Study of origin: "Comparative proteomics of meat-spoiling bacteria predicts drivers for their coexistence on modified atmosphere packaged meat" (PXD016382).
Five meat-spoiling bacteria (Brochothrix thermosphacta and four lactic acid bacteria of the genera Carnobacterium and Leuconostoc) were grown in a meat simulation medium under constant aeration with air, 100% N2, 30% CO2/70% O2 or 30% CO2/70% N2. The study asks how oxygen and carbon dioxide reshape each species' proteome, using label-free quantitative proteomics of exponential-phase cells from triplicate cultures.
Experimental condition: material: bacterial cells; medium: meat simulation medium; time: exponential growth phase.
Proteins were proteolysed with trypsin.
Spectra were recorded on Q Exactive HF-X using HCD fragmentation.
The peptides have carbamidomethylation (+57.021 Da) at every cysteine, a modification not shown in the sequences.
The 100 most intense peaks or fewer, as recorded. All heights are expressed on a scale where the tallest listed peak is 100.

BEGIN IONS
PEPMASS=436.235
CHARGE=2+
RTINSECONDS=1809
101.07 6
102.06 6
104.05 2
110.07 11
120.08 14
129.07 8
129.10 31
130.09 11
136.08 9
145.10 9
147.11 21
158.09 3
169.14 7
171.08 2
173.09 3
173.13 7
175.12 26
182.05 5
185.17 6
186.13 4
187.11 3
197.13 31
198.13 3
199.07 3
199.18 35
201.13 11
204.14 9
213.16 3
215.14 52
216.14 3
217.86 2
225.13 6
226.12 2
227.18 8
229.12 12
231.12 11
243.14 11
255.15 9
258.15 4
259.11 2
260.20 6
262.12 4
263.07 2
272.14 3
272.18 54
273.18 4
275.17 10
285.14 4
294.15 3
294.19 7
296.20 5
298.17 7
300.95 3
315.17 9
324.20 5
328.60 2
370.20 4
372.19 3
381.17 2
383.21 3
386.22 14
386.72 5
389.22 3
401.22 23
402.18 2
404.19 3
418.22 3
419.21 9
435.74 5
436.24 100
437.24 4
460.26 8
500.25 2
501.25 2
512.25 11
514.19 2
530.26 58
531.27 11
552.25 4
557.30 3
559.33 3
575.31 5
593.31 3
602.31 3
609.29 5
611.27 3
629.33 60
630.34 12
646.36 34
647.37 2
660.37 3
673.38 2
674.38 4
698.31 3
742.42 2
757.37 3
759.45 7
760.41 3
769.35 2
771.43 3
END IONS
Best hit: EIVEEPR (99%)
Modifications: none; Monoisotopic mass: 870.4447 Da; Bond coverage: 6 of 6; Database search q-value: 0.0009; Observed mass: 870.455 Da; Residues the ladder does not order: none
Matched peaks: 102.06 [a1]; 158.09 [y1-NH3]; 175.12 [y1]; 215.14 [a2]; 216.14 [a2 isotope]; 225.13 [b2-H2O]; 243.14 [b2]; 255.15 [y2-NH3]; 272.18 [y2]; 273.18 [y2 isotope]; 315.17 [y5 2+]; 324.20 [b3-H2O]; 383.21 [y3-H2O]; 401.22 [y3]; 436.24 [p 2+]; 512.25 [y4-H2O]; 530.26 [y4]; 531.27 [y4 isotope]; 629.33 [y5]; 630.34 [y5 isotope]; 742.42 [y6]
Probable co-eluting peptide: IISVANQK, charge 2, m/z 436.77; its peaks: 147.11 [y1]; 227.18 [b2]; 275.17 [y2]; 389.22 [y3]; 460.26 [y4]; 559.33 [y5]; 646.36 [y6]; 759.45 [y7]